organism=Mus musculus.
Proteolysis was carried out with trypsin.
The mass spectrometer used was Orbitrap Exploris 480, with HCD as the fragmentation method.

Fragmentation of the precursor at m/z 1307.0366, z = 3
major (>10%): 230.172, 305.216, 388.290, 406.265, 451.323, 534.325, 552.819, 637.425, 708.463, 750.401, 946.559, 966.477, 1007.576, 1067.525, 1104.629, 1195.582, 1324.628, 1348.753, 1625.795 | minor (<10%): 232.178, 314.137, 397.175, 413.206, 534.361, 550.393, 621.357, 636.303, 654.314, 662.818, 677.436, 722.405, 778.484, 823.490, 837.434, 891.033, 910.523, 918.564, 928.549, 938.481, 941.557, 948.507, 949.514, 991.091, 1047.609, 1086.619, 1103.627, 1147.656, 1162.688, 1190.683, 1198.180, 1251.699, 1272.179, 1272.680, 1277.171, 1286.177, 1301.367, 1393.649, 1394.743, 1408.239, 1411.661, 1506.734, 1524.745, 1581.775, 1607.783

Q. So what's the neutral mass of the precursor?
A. 3918.088 Da, obtained as 3 × (m/z − 1.00728).

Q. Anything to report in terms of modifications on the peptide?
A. Yes, this peptide has a TMTpro tag on the N-terminus, a TMTpro tag on K18 and a TMTpro tag on K28.

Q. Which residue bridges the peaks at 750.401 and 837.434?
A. The gap comes to 87.033. The residue that fits is serine (S), residue mass 87.032.

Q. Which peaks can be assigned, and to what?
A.
451.323,y1 +K[+304.2071]
550.393,y2 +V
637.425,y3 +S
708.463,y4 +A
823.490,y5 +D
910.523,y6 +S
1007.576,y7 +P
1104.629,y8 +P
552.819,y8++
1251.699,y9 +F
1348.753,y10 +P
891.033,y11++ +K[+304.2071]
941.557,y12++ +T
991.091,y13++ +V
1147.656,y16++ +PSE
1198.180,y17++ +T
406.265,b1 +[+304.2071]-T
534.325,b2 +Q
621.357,b3 +S
750.401,b4 +E
837.434,b5 +S
966.477,b6 +E
1067.525,b7 +T
1195.582,b8 +Q
1324.628,b9 +E
1411.661,b10 +S
1524.745,b11 +L
1625.795,b12 +T
1286.177,b18++
1408.239,b20++ +PF
1086.619,y8-H2O
1393.649,b10-H2O
1506.734,b11-H2O
1607.783,b12-H2O
1277.171,b18-H2O++
722.405,a4
938.481,a6
1301.367,precursor-NH3+++
314.137,PSE internal
397.175,PPSD internal
413.206,PSEV internal
534.361,TK[+304.2071] internal
677.436,K[+304.2071]PF internal
778.484,TK[+304.2071]PF internal
946.559,PSEVTK[+304.2071] internal
305.216,tag ion

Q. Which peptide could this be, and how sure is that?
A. [+304.2071]-TQSESETQESLTPSEVTK[+304.2071]PFPPSDASVK[+304.2071]
Assignment confidence: secure

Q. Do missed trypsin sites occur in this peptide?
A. None.

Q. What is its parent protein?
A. Ankyrin-2 (Ank2, Q8C8R3), residues 2322 to 2349.